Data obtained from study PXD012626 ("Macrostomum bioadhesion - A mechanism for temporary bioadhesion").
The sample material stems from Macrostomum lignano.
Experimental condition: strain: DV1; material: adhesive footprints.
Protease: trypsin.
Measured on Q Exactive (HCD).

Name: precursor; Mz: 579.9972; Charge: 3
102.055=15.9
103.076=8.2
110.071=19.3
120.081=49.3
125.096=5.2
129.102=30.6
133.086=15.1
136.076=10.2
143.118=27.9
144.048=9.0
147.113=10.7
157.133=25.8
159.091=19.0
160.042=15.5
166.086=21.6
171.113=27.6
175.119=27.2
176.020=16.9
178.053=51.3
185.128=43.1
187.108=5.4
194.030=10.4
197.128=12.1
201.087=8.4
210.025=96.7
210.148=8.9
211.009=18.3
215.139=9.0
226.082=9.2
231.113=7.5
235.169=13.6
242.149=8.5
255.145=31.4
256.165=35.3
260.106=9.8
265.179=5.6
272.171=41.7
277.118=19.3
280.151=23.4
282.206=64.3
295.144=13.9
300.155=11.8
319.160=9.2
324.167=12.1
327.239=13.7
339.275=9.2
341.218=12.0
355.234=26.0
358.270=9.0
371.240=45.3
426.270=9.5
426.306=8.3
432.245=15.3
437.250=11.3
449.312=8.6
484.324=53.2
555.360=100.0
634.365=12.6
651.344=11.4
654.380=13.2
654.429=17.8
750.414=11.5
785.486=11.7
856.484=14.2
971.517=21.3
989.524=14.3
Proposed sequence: LAAVVAEIDSDVAIVPR
Certainty: secure, 99%
Other contenders: none found
Modified residues: none | Theoretical neutral mass: 1736.9672 Da | Intensity explained: 40% | Bond coverage: 12 of 16 | Order not fixed by the main ion series: L1-A2, V5-E7, S10-D11
Annotated peaks: 175.119 = y1, 272.171 = y2, 371.240 = y3, 484.324 = y4, 555.360 = y5, 654.429 = y6, 856.484 = y8, 971.517 = y9, 185.128 = b2, 256.165 = b3, 355.234 = b4, 654.380 = b7, 255.145 = y2-NH3, 157.133 = a2, 327.239 = a4, 242.149 = int. AAV, 300.155 = int. VAE, 341.218 = int. AAVV, 102.055 = immonium E